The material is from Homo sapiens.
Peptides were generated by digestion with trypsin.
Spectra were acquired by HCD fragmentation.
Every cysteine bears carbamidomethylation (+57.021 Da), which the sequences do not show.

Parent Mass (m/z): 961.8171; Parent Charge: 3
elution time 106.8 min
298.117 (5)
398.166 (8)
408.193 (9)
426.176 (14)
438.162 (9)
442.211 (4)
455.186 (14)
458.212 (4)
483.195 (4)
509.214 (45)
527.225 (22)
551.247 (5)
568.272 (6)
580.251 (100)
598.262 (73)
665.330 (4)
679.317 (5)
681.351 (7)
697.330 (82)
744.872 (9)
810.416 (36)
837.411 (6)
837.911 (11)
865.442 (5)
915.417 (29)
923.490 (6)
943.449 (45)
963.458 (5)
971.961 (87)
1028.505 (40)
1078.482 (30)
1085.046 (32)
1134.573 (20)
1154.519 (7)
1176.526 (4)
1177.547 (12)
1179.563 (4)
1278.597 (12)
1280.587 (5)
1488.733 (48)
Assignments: y3+ (408.193), y7+ (915.417), y7++ (458.212), y8+ (1078.482), y9+ (1177.547), y10+ (1278.597), y12+ (1488.733), y12++ (744.872), y14++ (837.411), y16++ (943.449), y17++ (971.961), y18++ (1028.505), y19++ (1085.046), y20++ (1134.573), b2-NH3+ (298.117), b3-NH3+ (426.176), b4-NH3+ (527.225), b5-NH3+ (598.262), b6-NH3+ (697.330), b7-NH3+ (810.416), b8-NH3+ (923.490), internal-PDGQ (398.166), y14++ M+1 (837.911)
Interpretation: QWQTAVIIGPDGQPLTVYPCHICTK picked at isotope +1 75%; Q(deam)WQTAVIIGPDGQPLTVYPCHICTK 15%
Deamidation and a 13C precursor both add about 1 Da.
Protein: Zinc finger protein 711 (ZNF711, Q9Y462); Position in protein: 366-390; Observed mass: 2882.429 Da (M+1 peak)